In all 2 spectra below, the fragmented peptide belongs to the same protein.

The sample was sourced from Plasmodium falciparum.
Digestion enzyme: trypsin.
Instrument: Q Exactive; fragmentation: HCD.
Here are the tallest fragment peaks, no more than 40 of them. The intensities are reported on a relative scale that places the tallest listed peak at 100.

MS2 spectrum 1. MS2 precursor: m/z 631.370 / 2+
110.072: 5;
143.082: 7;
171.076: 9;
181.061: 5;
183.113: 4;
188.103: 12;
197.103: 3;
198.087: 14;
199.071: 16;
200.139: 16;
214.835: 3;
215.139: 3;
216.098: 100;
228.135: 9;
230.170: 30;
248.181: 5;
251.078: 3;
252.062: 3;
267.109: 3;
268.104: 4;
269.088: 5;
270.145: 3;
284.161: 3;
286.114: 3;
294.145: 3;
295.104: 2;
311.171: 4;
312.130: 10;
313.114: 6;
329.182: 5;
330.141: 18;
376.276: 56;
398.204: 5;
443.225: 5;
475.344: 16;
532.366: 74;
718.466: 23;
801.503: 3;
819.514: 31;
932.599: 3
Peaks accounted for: y1 (376.276); y2 (475.344); y3 (532.366); y5 (718.466); y6 (819.514); y7 (932.599); b2 (216.098); b3 (330.141); b4 (443.225); y6-H2O (801.503); b2-H2O (198.087); b2-NH3 (199.071); b3-H2O (312.130); b3-NH3 (313.114); a2 (188.103); int(NI-CO) (200.139); int(IT) (215.139); int(NI) (228.135); int(TNI-H2O) (311.171); int(TNI) (329.182); tag ion (230.170)
Possible peptides:
* NTNITSVGVK[+229.1629], 0.99

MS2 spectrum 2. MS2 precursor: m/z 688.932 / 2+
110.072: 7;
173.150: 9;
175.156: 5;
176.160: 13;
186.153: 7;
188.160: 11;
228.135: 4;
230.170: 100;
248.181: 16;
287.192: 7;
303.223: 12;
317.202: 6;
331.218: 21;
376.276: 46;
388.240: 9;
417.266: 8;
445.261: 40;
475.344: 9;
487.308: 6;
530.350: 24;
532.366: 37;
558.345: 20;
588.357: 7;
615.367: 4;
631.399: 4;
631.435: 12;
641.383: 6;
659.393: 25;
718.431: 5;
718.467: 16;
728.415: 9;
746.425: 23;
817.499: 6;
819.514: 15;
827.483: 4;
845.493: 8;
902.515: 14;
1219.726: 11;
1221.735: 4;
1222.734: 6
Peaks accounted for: y1 (376.276); y2 (475.344); y3 (532.366); y4 (631.435); y5 (718.467); y6 (819.514); b1 (331.218); b2 (445.261); b3 (558.345); b4 (659.393); b5 (746.425); b6 (845.493); b7 (902.515); b4-H2O (641.383); b5-H2O (728.415); b6-H2O (827.483); a1 (303.223); a2 (417.266); a3 (530.350); a4 (631.399); a5 (718.431); a6 (817.499); int(NI) (228.135); tag ion (230.170)
Possible peptides:
* [+229.1629]-TNITSVGVK[+229.1629], 0.99

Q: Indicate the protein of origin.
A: Proteasome subunit alpha type-6, putative (PF3D7_0807500, Q8IAR3).

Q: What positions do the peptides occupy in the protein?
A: NTNITSVGVK (34-43), TNITSVGVK (35-43).

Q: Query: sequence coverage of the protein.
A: 10 of 260 residues, which is 4%.